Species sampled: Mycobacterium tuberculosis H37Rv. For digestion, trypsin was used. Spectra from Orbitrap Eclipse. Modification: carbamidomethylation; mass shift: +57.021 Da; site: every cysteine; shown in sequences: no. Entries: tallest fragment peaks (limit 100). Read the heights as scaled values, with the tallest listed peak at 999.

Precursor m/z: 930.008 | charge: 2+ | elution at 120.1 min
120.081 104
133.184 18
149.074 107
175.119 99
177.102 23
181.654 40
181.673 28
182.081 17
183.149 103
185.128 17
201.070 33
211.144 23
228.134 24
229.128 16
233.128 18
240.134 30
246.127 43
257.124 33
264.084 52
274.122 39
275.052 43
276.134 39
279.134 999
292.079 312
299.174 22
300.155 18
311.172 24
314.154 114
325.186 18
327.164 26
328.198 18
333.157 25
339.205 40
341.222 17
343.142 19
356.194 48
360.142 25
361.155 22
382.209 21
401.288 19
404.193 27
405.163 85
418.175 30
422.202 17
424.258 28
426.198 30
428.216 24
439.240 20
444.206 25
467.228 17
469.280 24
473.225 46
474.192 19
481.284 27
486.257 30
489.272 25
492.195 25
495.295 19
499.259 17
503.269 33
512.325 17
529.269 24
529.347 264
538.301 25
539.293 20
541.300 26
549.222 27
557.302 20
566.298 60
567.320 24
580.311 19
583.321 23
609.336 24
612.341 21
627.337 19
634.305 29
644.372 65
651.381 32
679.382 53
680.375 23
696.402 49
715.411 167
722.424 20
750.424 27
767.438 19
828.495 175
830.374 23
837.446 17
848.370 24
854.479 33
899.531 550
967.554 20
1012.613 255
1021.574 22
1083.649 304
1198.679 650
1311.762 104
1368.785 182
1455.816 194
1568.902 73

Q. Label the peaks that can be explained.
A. 182.081 [y1] | 279.134 [y2] | 489.272 [y4] | 257.124 [b4] | 356.194 [b5] | 469.280 [b6] | 583.321 [b7] | 696.402 [b8] | 767.438 [b9] | 854.479 [b10] | 967.554 [b11] | 566.298 [b7-NH3] | 679.382 [b8-NH3] | 750.424 [b9-NH3] | 837.446 [b10-NH3] | 1021.574 [b12-NH3] | 229.128 [a4] | 328.198 [a5] | 228.134 [int. GAV] | 276.134 [int. AGF] | 299.174 [int. NIA] | 333.157 [int. GFQ] | 339.205 [int. QPI] | 404.193 [int. AGFQ] | 120.081 [Imm-F]

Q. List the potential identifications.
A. GAGAVLNIASIAGFQPIPY
Chance of being right: 99%
Runners-up: none in contention